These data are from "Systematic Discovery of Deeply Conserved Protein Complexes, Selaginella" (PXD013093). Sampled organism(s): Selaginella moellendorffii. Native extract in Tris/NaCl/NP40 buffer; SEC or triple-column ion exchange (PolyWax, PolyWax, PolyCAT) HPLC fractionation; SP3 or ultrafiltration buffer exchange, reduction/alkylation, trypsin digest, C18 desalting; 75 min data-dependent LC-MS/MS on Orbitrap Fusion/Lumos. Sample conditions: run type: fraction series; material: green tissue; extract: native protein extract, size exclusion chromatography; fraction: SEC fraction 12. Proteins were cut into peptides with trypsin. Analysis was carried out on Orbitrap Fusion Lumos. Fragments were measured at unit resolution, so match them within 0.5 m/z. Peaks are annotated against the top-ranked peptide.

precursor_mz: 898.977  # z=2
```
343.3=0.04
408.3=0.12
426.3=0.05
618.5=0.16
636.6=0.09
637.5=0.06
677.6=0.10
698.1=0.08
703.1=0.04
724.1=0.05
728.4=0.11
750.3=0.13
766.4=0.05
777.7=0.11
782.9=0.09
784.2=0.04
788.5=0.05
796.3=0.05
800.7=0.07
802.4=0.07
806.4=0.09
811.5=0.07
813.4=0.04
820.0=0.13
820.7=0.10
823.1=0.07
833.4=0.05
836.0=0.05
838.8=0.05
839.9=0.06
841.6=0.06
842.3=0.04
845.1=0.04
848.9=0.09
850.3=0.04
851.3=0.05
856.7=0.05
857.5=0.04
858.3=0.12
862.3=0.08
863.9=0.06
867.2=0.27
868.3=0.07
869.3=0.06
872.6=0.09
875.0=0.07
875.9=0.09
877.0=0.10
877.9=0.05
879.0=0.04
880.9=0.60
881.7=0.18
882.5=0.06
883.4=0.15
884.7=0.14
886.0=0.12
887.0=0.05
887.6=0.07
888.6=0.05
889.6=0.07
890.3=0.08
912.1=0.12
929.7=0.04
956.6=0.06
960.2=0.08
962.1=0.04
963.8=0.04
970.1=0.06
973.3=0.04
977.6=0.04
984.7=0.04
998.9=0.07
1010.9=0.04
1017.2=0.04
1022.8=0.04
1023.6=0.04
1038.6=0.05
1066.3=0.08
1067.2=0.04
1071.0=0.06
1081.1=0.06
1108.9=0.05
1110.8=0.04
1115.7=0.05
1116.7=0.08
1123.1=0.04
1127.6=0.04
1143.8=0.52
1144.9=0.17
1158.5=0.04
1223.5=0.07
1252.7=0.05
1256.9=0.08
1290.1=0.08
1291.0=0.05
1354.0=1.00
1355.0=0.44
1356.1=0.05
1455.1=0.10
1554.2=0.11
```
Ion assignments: 1143.8 -> y(10) | 1256.9 -> y(11) | 1354.0 -> y(12) | 677.6 -> y(12)^2 | 728.4 -> y(13)^2 | 848.9 -> y(16)^2 | 1554.2 -> b(15) | 426.3 -> b(5)-H2O | 636.6 -> b(7)-H2O | 1455.1 -> y(13) or b(14) | 890.3 -> p-H2O^2 | 1144.9 -> y(10) isotope | 1355.0 -> y(12) isotope
Top hit: TGPSTPLPDM(+15.99)VTIQVPK (98%)
Mods: oxidation on M10
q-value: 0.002